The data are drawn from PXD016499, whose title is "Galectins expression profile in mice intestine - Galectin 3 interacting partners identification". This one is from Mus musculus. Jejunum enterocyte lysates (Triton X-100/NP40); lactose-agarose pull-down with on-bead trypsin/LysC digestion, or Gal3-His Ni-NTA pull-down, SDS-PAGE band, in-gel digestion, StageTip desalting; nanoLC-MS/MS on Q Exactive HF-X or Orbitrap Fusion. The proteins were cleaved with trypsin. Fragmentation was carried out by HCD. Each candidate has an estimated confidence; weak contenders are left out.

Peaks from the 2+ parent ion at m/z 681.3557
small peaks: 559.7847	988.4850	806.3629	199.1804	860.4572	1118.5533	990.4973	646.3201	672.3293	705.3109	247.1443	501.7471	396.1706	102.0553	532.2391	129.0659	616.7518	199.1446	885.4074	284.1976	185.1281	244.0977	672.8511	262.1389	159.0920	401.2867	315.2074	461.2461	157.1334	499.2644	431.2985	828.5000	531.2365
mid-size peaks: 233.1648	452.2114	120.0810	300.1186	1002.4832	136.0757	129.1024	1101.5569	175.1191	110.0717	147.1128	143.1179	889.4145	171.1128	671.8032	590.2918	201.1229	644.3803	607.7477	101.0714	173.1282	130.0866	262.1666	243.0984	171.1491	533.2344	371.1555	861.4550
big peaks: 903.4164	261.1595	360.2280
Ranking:
1. LFVVPTDESQAR, probability 99%
Mass error: -1.3 ppm
Cleavages seen: 8 of 11
From protein: 5'-3' exonuclease PLD3 (Pld3, O35405)
Protein's organism: Mus musculus
Precursor neutral mass: 1360.697 Da
Peak annotations:
| m/z | ion |
|---|---|
| 175.1191 | y1 |
| 461.2461 | y4 |
| 590.2918 | y5 |
| 705.3109 | y6 |
| 806.3629 | y7 |
| 903.4164 | y8 |
| 452.2114 | y8++ |
| 1002.4832 | y9 |
| 501.7471 | y9++ |
| 1101.5569 | y10 |
| 261.1595 | b2 |
| 360.2280 | b3 |
| 885.4074 | y8-H2O |
| 233.1648 | a2 |
| 171.1491 | internal VV-CO |
| 199.1446 | internal VV |
| 247.1443 | internal FV |
| 101.0714 | immonium Q |
| 102.0553 | immonium E |
| 120.0810 | immonium F |